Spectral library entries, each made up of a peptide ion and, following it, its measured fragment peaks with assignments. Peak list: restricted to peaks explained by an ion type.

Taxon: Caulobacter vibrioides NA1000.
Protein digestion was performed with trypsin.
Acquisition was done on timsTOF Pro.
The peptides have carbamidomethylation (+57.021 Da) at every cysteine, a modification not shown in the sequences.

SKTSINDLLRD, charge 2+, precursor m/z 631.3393
216.133 1.1 <b2>
299.174 1.9 <b3-H2O>
317.181 3.5 <b3>
343.162 1.5 <int IND>
386.201 1.8 <b4-H2O>
404.219 2.8 <b4>
499.291 1.6 <b5-H2O>
500.276 1.4 <b5-NH3>
516.304 15.5 <y4>
564.823 3.4 <b10++>
622.342 5.2 <prec-H2O++>
745.381 14.1 <y6>
746.357 1.6 <b7>
858.460 8.2 <y7>
945.506 13.5 <y8>
1028.539 7.6 <y9-H2O>
1046.547 32.9 <y9>
1174.641 13.0 <y10>
1261.674 100.0 <prec>
Probability correct: 99%

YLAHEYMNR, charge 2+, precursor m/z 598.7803
209.104 1.4 <int AH>
249.160 14.2 <a2>
267.109 1.9 <int HE>
272.132 1.1 <y2-NH3>
277.152 8.9 <b2>
293.112 1.3 <int EY>
322.185 1.0 <int LAH>
348.194 1.3 <b3>
403.176 1.8 <y3-NH3>
420.198 2.6 <y3>
430.172 3.2 <int HEY>
451.229 1.2 <int LAHE>
451.700 3.5 <y7-H2O++>
457.256 6.6 <a4>
485.249 5.9 <b4>
501.210 1.6 <int AHEY>
517.247 9.3 <y8++>
561.207 1.8 <int HEYM>
566.236 1.3 <y4-NH3>
583.266 34.2 <y4>
614.297 11.1 <b5>
694.292 3.5 <y5-H2O>
695.272 1.8 <y5-NH3>
712.307 57.4 <y5>
749.361 1.2 <a6>
777.347 2.6 <b6>
832.334 1.0 <y6-NH3>
849.363 73.2 <y6>
920.404 87.2 <y7>
1022.427 2.5 <b8>
1033.489 6.0 <y8>
1196.550 100.0 <prec>
Probability correct: 99%